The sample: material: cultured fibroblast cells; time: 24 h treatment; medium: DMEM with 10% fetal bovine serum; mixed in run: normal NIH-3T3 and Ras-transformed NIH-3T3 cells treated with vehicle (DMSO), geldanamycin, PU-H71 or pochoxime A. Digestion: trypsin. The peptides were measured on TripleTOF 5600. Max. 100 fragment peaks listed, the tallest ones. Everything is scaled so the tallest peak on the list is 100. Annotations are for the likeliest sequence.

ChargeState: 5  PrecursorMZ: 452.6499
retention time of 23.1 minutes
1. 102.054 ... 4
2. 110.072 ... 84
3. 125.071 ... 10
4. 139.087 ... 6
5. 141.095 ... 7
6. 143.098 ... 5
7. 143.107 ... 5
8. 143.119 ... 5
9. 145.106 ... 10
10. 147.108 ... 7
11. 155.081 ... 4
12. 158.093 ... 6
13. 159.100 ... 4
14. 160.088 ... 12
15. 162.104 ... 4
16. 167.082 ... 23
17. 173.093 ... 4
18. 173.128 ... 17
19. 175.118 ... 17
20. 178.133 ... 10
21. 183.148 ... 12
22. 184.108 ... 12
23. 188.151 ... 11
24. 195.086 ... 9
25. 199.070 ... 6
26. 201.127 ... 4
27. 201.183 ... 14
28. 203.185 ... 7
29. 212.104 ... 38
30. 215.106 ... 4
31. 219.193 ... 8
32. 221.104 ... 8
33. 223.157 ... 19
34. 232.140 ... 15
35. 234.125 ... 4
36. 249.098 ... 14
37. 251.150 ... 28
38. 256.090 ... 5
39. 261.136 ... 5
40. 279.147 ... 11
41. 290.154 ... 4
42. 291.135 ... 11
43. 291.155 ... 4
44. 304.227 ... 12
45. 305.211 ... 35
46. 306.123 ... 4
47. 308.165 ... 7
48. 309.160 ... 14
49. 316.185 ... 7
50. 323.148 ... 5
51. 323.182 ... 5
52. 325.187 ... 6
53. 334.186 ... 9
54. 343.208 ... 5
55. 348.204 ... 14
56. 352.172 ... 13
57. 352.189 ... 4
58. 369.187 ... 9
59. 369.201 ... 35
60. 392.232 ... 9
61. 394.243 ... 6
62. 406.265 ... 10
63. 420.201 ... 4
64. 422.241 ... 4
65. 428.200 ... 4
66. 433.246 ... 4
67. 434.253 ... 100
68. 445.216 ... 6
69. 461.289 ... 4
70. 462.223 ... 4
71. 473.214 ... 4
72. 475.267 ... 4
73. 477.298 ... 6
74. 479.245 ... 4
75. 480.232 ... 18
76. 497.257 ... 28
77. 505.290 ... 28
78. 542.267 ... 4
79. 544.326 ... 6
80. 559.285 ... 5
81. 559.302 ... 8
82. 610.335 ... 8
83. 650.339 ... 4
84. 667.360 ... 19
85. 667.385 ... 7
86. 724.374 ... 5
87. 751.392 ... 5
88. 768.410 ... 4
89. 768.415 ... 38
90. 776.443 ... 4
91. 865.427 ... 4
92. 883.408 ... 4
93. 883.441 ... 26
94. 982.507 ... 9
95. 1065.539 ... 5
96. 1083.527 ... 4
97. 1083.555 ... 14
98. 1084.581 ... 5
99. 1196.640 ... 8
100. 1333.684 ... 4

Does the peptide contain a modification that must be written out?
Yep: an iTRAQ 8-plex tag on the N-terminus.

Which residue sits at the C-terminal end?
Arginine, i.e. R.

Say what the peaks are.
175.118 → y1 +R
232.140 → y2 +G
369.201 → y3 +H
497.257 → y4 +Q
610.335 → y5 +L
667.360 → y6 +G
334.186 → y6^2
768.410 → y7 +T
883.441 → y8 +D
982.507 → y9 +V
1083.555 → y10 +T
1196.640 → y11 +L
1333.684 → y12 +H
434.253 → b1 +(itraq8)-E
505.290 → b2 +A
158.093 → y1-NH3
352.172 → y3-NH3
479.245 → y4-H2O
480.232 → y4-NH3
650.339 → y6-NH3
751.392 → y7-NH3
865.427 → y8-H2O
1065.539 → y10-H2O
406.265 → a1
477.298 → a2
184.108 → internal PN-CO
195.086 → internal HG
212.104 → internal PN
251.150 → internal IH
323.148 → internal QHG
325.187 → internal NPI
348.204 → internal PIH
422.241 → internal PNPI
461.289 → internal PIHL
102.054 → imm E
110.072 → imm H
305.211 → whole tag

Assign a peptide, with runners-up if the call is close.
(itraq8)-EAPNPIHLTVDTGLQHGR - almost certain, 99%

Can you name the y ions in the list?
y1, y2, y3, y4, y5, y6, y7, y8, y9, y10, y11 and y12.

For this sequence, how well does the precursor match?
Against the calculated m/z of 452.6488, the error is +2.5 ppm.

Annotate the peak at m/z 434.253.
m/z 434.253 is assigned as b1, that is, the first residue (E), charge 1+.

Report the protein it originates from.
Eukaryotic translation initiation factor 3 subunit F (Eif3f, Q9DCH4), residues 197 to 214.